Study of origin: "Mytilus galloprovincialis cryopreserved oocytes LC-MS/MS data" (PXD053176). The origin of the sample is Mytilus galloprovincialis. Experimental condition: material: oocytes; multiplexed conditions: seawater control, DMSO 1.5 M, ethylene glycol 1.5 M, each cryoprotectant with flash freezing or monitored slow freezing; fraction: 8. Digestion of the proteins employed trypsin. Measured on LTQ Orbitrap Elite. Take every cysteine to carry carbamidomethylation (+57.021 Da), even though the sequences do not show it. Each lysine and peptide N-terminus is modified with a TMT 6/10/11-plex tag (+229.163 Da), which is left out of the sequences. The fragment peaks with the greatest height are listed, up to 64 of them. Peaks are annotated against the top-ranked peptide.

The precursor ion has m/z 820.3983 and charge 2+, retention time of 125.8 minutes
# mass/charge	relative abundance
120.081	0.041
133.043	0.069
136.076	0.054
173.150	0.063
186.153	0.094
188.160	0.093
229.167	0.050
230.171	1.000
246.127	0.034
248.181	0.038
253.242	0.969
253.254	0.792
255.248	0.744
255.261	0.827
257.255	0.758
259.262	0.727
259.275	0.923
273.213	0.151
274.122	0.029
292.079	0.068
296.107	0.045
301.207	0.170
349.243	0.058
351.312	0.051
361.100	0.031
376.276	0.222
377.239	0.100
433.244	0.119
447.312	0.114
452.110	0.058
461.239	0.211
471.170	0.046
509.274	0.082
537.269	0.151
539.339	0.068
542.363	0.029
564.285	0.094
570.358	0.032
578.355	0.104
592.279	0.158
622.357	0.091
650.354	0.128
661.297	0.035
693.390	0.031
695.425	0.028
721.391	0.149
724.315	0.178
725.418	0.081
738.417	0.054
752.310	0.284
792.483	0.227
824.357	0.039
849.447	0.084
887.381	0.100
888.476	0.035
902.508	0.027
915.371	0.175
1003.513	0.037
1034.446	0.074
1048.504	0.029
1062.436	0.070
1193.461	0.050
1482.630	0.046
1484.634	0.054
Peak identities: y1+ at 376.276; y2+ at 447.312; y3+ at 578.355; y4+ at 725.418; y5+ at 888.476; y6+ at 1048.504; b1+ at 301.207; b2+ at 461.239; b3+ at 592.279; b4+ at 752.310; b5+ at 915.371; b6+ at 1062.436; b7+ at 1193.461; a1+ at 273.213; a2+ at 433.244; a3+ at 564.285; a4+ at 724.315; a5+ at 887.381; a6+ at 1034.446; immonium F at 120.081; immonium C(cam) at 133.043; immonium Y at 136.076; whole tag at 230.171
Best match: ACMCYFMAK
Confidence: 0.99
Elemental formula: C66[13C]8H116N14[15N]2O17S4; Error: +1.5 ppm; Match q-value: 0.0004; Precursor neutral mass: 1638.782 Da; Residues whose order the peaks leave open: none
Likely also present: FCLAQPGVYK [z=2] - b2+ at 537.269; y2+ at 539.339; b3+ at 650.354; y4+ at 695.425; b4+ at 721.391; y5+ at 792.483; b5+ at 849.447